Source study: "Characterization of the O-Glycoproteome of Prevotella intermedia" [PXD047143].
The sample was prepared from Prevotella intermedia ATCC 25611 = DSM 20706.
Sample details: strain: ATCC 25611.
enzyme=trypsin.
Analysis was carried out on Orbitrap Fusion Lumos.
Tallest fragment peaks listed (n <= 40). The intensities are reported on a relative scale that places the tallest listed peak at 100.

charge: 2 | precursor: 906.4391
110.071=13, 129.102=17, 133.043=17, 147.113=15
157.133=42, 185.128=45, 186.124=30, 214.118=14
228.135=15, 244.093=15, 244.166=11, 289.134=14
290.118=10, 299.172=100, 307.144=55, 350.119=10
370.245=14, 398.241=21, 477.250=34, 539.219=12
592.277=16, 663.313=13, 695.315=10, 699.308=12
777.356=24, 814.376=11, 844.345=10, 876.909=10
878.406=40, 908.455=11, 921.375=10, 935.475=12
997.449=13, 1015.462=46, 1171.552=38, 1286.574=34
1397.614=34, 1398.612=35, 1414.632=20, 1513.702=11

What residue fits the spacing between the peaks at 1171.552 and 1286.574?
The gap is 115.022, which matches aspartate (D), residue mass 115.027.

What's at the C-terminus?
It is lysine (K).

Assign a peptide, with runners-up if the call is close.
1. ALNVQDGVHTNADGLC[Carbamidomethyl]K	0.99

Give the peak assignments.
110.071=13 [immonium H], 129.102=17 [y1-18], 133.043=17 [immonium C(cam)], 147.113=15 [y1]
157.133=42 [a2], 185.128=45 [b2], 186.124=30 [NV-28 internal], 214.118=14 [NV internal]
228.135=15 [LN internal], 244.093=15 [QD internal], 244.166=11 [?], 289.134=14 [y2-18]
290.118=10 [y2-17], 299.172=100 [b3], 307.144=55 [y2], 350.119=10 [?]
370.245=14 [a4], 398.241=21 [b4], 477.250=34 [y4], 539.219=12 [?]
592.277=16 [y5], 663.313=13 [y6], 695.315=10 [?], 699.308=12 [y13-17^2]
777.356=24 [y7], 814.376=11 [y15^2], 844.345=10 [?], 876.909=10 [?]
878.406=40 [y8], 908.455=11 [?], 921.375=10 [?], 935.475=12 [?]
997.449=13 [y9-18], 1015.462=46 [y9], 1171.552=38 [y11], 1286.574=34 [y12]
1397.614=34 [y13-17], 1398.612=35 [y13-17 M+1], 1414.632=20 [y13], 1513.702=11 [y14]

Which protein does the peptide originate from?
Uncharacterized protein (CUB97_05670, A0A2M8M971), residues 943 to 959.

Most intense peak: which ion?
The peak at m/z 299.172 is assigned to b3, which represents the first 3 residues (ALN), charge 1+.